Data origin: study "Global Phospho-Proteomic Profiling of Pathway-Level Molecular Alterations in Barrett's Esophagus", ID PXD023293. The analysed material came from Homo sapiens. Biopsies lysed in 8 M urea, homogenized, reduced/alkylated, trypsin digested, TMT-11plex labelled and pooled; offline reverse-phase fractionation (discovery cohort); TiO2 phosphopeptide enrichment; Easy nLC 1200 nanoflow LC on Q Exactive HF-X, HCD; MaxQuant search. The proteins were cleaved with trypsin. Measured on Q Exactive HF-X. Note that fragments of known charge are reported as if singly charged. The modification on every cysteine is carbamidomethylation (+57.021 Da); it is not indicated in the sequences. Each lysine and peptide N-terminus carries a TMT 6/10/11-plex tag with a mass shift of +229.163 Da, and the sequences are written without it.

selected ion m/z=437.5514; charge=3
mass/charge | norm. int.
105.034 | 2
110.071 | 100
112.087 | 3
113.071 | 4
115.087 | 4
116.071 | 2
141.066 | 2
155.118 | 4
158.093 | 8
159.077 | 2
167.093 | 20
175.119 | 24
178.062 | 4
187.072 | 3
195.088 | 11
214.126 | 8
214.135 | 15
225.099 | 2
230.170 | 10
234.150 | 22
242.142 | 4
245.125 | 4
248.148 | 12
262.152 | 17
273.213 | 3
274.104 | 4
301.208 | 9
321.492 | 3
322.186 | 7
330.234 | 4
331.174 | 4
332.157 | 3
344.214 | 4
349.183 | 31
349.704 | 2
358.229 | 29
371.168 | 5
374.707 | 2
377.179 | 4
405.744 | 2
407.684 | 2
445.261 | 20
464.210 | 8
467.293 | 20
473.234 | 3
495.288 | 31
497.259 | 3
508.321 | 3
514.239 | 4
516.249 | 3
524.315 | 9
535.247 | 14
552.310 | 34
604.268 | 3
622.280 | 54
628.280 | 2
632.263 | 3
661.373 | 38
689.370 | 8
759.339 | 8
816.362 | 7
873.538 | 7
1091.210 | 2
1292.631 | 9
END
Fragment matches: 175.119 (y1 +R) | 262.152 (y2 +S) | 349.183 (y3 +S) | 464.210 (y4 +D) | 535.247 (y5 +A) | 622.280 (y6 +S) | 759.339 (y7 +H) | 816.362 (y8 +G) | 301.208 (b1 +A) | 358.229 (b2 +G) | 495.288 (b3 +H) | 248.148 (b3^2) | 552.310 (b4 +G) | 689.370 (b5 +H) | 158.093 (y1-NH3) | 245.125 (y2-NH3) | 331.174 (y3-H2O) | 332.157 (y3-NH3) | 604.268 (y6-H2O) | 371.168 (y7-H2O^2) | 516.249 (b9-H2O^2) | 273.213 (a1) | 330.234 (a2) | 467.293 (a3) | 524.315 (a4) | 661.373 (a5) | 141.066 (int SA-H2O) | 159.077 (int SA) | 167.093 (int GH-CO) | 187.072 (int AD) | 195.088 (int GH) | 225.099 (int HS) | 274.104 (int SAD) | 110.071 (immonium H) | 112.087 (immonium R-NH3) | 230.170 (intact tag)
Likeliest peptide: AGHGHSADSSR
Chance of being right: 99%
Other candidates: -
Mods: only the fixed ones
Elemental formula: C49[13C]4H84N19[15N]O19
Bond coverage: 10 of 10
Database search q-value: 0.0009
From protein: Filaggrin (FLG, P20930)
Neutral mass: 1309.632 Da